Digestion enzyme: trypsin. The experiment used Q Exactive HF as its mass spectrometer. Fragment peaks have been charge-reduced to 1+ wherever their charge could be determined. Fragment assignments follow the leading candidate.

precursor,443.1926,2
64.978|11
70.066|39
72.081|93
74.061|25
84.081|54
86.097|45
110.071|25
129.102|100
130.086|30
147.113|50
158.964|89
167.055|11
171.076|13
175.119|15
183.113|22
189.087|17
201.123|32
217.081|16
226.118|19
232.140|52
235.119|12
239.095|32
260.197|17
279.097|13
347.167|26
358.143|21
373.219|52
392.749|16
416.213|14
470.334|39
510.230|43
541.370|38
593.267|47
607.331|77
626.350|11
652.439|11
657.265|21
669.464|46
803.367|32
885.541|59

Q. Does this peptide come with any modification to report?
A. Yes, this peptide carries oxidation on M3.

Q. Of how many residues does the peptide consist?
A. The peptide is 7 residues long.

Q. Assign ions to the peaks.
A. 175.119 (y1) | 232.140 (y2) | 347.167 (y3) | 510.230 (y4) | 657.265 (y5) | 593.267 (y5-CH4SO) | 358.143 (b3-H2O) | 201.123 (a2) | 72.081 (imm(V))

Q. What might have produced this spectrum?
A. EVM[+15.9949]YDGR
Conf.: 0.99
Could also be: none

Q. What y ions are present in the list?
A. y1, y2, y3, y4 and y5.